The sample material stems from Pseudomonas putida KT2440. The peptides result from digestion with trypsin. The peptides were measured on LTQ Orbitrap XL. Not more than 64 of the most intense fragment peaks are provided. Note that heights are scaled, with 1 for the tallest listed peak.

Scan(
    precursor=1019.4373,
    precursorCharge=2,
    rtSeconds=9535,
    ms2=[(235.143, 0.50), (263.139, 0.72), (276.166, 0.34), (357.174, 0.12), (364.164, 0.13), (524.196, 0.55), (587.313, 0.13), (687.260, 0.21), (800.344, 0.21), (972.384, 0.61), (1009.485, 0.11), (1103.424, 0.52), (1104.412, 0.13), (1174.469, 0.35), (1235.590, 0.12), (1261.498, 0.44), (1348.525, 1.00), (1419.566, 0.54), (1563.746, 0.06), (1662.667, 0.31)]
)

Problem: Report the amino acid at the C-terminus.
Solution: Lysine, written K.

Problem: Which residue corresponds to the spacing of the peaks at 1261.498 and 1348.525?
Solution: The peaks are 87.027 apart, matching serine (S) with residue mass 87.032.

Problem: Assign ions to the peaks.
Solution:
ion	m/z
y3 +GC(+57.02)K	364.16
y4 +C(+57.02)	524.20
y5 +Y	687.26
y6 +L	800.34
y8 +GD	972.38
y9 +M	1103.42
y10 +A	1174.47
y11 +S	1261.50
y12 +S	1348.53
y13 +A	1419.57
y15 +DQ	1662.67
b2 +VY	263.14
a2	235.14
LDQ internal	357.17

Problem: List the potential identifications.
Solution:
- VYLDQASSAMGDLYC(+57.02)GC(+57.02)K (99%)

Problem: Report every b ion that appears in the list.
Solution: b2.

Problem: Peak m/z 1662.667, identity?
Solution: The signal at m/z 1662.667 corresponds to y15, namely the last 15 residues (DQASSAMGDLYCGCK), charge 1+.

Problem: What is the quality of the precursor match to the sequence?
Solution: We calculate m/z 1019.4394, so the error is -2.0 ppm.